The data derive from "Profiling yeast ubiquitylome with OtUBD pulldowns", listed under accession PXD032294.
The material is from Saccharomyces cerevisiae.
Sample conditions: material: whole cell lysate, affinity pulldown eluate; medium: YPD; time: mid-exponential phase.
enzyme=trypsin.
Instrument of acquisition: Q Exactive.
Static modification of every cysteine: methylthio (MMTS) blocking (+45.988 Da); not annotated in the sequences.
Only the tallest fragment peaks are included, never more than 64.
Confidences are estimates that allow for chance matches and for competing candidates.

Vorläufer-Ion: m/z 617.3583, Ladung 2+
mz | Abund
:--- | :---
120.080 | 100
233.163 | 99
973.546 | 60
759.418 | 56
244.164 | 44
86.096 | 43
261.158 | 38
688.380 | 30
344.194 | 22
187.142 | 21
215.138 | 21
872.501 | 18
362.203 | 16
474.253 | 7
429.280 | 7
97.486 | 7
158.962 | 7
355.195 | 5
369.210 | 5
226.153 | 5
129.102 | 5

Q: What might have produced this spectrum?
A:
* FLTLATLTEPK | 99%

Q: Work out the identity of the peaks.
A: 86.096 (imm(L/I)) | 120.080 (imm(F)) | 129.102 (y1-H2O) | 187.142 (int(LT-CO)) | 215.138 (int(LT)) | 226.153 (y2-H2O) | 233.163 (a2) | 244.164 (y2) | 261.158 (b2) | 344.194 (b3-H2O) | 355.195 (y3-H2O) | 362.203 (b3) | 474.253 (y4) | 688.380 (y6) | 759.418 (y7) | 872.501 (y8) | 973.546 (y9)

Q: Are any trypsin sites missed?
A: None.

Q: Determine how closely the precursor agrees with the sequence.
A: With a calculated m/z of 617.3581, the error comes to +0.3 ppm.